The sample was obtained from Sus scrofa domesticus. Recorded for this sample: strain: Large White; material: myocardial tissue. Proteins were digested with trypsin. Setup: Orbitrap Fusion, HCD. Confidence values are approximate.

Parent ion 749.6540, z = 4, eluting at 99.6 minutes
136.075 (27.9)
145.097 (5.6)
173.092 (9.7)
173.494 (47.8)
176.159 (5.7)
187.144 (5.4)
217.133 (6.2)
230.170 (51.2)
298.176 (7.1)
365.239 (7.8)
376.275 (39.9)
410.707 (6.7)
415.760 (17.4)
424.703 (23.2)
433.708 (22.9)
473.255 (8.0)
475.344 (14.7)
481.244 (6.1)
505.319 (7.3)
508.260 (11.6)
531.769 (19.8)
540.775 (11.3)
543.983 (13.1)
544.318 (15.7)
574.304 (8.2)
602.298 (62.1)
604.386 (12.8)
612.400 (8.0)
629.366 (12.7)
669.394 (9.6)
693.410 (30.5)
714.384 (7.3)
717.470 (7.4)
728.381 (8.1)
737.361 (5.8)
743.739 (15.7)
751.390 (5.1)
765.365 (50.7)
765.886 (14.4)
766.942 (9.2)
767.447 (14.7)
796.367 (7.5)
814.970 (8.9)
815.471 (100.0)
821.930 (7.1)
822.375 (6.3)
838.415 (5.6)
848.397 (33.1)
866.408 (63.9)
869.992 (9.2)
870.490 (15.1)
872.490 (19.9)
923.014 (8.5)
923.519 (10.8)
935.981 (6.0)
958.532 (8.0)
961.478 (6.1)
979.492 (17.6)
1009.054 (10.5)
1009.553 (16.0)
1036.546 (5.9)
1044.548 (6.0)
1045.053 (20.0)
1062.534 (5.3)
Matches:
  [TMT6plex]-DAGEYTITATNPFGTK[TMT6plex]EEHVK[TMT6plex] (prob. 99%)
PTMs: a TMT 6/10/11-plex tag on the N-terminus, a TMT 6/10/11-plex tag on K16 and a TMT 6/10/11-plex tag on K21; Molecular formula: C125[13C]12H214N29[15N]3O42; Theoretical neutral mass: 2994.5907 Da; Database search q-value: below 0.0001; Residues the ladder does not order: D1-G3, G14-K16
Ions assigned: 136.075 [imm. Y] | 145.097 [internal TA-CO] | 173.092 [internal TA] | 230.170 [intact tag] | 376.275 [y1] | 473.255 [b3] | 475.344 [y2] | 543.983 [y10+++] | 544.318 [y10+++ isotope] | 574.304 [a4] | 602.298 [b4] | 612.400 [y3] | 693.410 [y8++] | 737.361 [a5] | 765.365 [b5] | 766.942 [y9++] | 767.447 [y9++ isotope] | 815.471 [y10++] | 838.415 [a6] | 848.397 [b6-H2O] | 866.408 [b6] | 870.490 [y5] | 872.490 [y11++] | 923.014 [y12++] | 923.519 [y12++ isotope] | 958.532 [y13++] | 961.478 [b7-H2O] | 979.492 [b7] | 1009.054 [y14++] | 1009.553 [y14++ isotope] | 1062.534 [b8-H2O]